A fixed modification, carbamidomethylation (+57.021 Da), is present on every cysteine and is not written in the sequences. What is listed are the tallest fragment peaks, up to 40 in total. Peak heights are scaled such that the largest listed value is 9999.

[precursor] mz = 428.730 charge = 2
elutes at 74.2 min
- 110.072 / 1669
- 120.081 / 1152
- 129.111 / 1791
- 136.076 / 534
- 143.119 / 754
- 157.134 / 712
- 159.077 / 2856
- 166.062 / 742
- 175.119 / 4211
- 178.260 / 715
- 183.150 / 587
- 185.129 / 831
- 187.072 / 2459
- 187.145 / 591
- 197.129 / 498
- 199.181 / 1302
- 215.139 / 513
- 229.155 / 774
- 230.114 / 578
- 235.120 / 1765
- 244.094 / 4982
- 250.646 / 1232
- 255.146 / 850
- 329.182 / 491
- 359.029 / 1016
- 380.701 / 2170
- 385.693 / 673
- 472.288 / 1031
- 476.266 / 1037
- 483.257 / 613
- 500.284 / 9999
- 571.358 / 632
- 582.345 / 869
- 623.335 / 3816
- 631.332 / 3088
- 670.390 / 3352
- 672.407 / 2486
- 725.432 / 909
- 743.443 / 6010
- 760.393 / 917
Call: DAGLPLDR
Est. probability: 95%
Competing matches: none found
Modified residues: none; Formula: C36H61N11O13; Calculated monoisotopic mass: 855.4450 Da; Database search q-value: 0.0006; Organism: Rhizobium etli; Neutral mass: 855.445 Da; Residues the ladder does not order: D1-A2, P5-D7
Peaks accounted for:
- 110.072 / 1669 [unknown]
- 120.081 / 1152 [unknown]
- 129.111 / 1791 [unknown]
- 136.076 / 534 [unknown]
- 143.119 / 754 [unknown]
- 157.134 / 712 [unknown]
- 159.077 / 2856 [a2+]
- 166.062 / 742 [unknown]
- 175.119 / 4211 [y1+]
- 178.260 / 715 [unknown]
- 183.150 / 587 [unknown]
- 185.129 / 831 [unknown]
- 187.072 / 2459 [b2+]
- 187.145 / 591 [unknown]
- 197.129 / 498 [unknown]
- 199.181 / 1302 [unknown]
- 215.139 / 513 [unknown]
- 229.155 / 774 [unknown]
- 230.114 / 578 [unknown]
- 235.120 / 1765 [unknown]
- 244.094 / 4982 [b3+]
- 250.646 / 1232 [y4++]
- 255.146 / 850 [unknown]
- 329.182 / 491 [unknown]
- 359.029 / 1016 [unknown]
- 380.701 / 2170 [unknown]
- 385.693 / 673 [unknown]
- 472.288 / 1031 [unknown]
- 476.266 / 1037 [unknown]
- 483.257 / 613 [y4-NH3+]
- 500.284 / 9999 [y4+]
- 571.358 / 632 [unknown]
- 582.345 / 869 [unknown]
- 623.335 / 3816 [unknown]
- 631.332 / 3088 [unknown]
- 670.390 / 3352 [y6+]
- 672.407 / 2486 [unknown]
- 725.432 / 909 [unknown]
- 743.443 / 6010 [unknown]
- 760.393 / 917 [unknown]

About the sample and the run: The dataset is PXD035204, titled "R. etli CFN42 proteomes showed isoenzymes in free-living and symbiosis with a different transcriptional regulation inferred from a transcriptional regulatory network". The sample was obtained from Rhizobium etli CFN 42. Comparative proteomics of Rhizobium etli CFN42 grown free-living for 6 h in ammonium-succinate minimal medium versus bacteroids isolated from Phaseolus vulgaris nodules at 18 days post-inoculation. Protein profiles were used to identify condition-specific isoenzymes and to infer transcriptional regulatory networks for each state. Protease: trypsin. How were the spectra acquired? On LTQ, using HCD.